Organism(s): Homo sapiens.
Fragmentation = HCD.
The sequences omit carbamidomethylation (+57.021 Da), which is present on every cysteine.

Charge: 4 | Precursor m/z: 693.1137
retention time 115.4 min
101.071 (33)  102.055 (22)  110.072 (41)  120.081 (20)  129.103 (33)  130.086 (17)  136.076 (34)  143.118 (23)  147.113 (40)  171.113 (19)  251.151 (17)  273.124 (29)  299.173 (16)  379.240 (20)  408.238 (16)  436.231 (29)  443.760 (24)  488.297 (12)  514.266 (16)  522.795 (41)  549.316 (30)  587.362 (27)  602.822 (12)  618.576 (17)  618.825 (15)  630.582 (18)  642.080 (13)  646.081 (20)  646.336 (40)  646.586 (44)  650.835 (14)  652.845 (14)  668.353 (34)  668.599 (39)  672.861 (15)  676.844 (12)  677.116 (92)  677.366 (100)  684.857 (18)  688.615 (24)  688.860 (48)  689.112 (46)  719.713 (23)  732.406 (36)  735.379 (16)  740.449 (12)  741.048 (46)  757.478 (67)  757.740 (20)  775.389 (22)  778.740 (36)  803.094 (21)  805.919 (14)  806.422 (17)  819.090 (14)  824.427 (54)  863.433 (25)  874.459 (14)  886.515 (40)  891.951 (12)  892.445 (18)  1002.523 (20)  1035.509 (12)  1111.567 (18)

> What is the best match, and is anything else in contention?
VAQHLGESTVRTIAM[+15.9949]DGTEGLVRGQK (very high)

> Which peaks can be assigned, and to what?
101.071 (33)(Q immonium)  102.055 (22)(E immonium)  110.072 (41)(H immonium)  120.081 (20)(n/a)  129.103 (33)(y1-H2O)  130.086 (17)(y1-NH3)  136.076 (34)(n/a)  143.118 (23)(a2)  147.113 (40)(y1)  171.113 (19)(b2)  251.151 (17)(int HL)  273.124 (29)(n/a)  299.173 (16)(b3)  379.240 (20)(y7^2)  408.238 (16)(a4)  436.231 (29)(b4)  443.760 (24)(y8^2)  488.297 (12)(y4)  514.266 (16)(n/a)  522.795 (41)(y10^2)  549.316 (30)(b5)  587.362 (27)(y5)  602.822 (12)(n/a)  618.576 (17)(y23^4)  618.825 (15)(y23^4+i)  630.582 (18)(n/a)  642.080 (13)(n/a)  646.081 (20)(n/a)  646.336 (40)(n/a)  646.586 (44)(n/a)  650.835 (14)(n/a)  652.845 (14)(n/a)  668.353 (34)(n/a)  668.599 (39)(n/a)  672.861 (15)(n/a)  676.844 (12)(n/a)  677.116 (92)(parent-CH4SO^4)  677.366 (100)(parent-CH4SO^4+i)  684.857 (18)(n/a)  688.615 (24)(parent-H2O^4)  688.860 (48)(parent-NH3^4)  689.112 (46)(parent-NH3^4+i)  719.713 (23)(n/a)  732.406 (36)(b14^2)  735.379 (16)(b7)  740.449 (12)(y7-NH3)  741.048 (46)(y21^3)  757.478 (67)(y7)  757.740 (20)(n/a)  775.389 (22)(n/a)  778.740 (36)(y22^3)  803.094 (21)(n/a)  805.919 (14)(b15^2)  806.422 (17)(b15^2+i)  819.090 (14)(n/a)  824.427 (54)(y23^3)  863.433 (25)(b16^2)  874.459 (14)(y16^2)  886.515 (40)(y8)  891.951 (12)(b17^2)  892.445 (18)(b17^2+i)  1002.523 (20)(n/a)  1035.509 (12)(b20^2)  1111.567 (18)(n/a)